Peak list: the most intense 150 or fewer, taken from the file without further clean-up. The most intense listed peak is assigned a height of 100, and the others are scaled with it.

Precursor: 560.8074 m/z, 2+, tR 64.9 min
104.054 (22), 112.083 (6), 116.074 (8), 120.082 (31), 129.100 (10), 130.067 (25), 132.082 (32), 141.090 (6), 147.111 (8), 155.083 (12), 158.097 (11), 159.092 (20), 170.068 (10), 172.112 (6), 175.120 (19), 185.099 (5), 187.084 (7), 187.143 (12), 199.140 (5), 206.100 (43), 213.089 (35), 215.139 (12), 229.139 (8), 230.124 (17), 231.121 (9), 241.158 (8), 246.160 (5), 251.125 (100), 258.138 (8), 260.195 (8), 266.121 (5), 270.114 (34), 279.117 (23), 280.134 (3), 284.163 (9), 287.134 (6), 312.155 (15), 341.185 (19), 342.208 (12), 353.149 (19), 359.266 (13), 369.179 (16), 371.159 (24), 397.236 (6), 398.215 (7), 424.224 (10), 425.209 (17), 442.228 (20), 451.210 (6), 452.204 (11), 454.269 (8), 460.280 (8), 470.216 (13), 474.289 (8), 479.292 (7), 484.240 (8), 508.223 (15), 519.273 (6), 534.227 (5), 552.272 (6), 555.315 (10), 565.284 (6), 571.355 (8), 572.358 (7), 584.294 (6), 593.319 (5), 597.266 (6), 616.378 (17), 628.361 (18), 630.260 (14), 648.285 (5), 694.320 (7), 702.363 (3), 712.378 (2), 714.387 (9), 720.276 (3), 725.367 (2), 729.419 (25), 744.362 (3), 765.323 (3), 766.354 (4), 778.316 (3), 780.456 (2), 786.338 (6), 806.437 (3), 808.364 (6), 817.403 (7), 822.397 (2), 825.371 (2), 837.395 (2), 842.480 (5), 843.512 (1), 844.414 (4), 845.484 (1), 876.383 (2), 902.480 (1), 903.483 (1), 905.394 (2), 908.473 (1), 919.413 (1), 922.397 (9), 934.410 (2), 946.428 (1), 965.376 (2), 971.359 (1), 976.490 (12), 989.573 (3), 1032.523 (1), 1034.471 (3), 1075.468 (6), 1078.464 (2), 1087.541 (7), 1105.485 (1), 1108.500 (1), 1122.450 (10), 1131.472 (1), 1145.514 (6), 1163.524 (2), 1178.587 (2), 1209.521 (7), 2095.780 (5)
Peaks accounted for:
* 104.054 = Imm-M
* 120.082 = Imm-F
* 147.111 = y1
* 251.125 = a2
* 260.195 = y2
* 279.117 = b2
* 312.155 = internal-PDV
* 359.266 = y3
* 369.179 = internal-GPDV
* 371.159 = internal-TGPD
* 474.289 = y4
* 571.355 = y5
* 628.361 = y6
* 712.378 = y7-NH3
* 729.419 = y7
* 989.573 = y9
Top candidate: MFITGPDVIK - 0.99
Mods: none; Chemical formula: C52H85N11O14S; Calculated mass: 1119.5998 Da; Share of listed intensity explained: 28%; Cleavages seen: 9 of 9; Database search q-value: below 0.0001

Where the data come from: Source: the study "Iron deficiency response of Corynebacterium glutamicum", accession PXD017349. The specimen is from Corynebacterium glutamicum ATCC 13032. The sample: strain: ATCC 13032; genotype: wild type; material: cells; medium: glucose minimal medium; time: late exponential phase; treatment: regular iron; dose: 36 µM iron. For digestion, trypsin was used. These spectra were measured on TripleTOF 6600.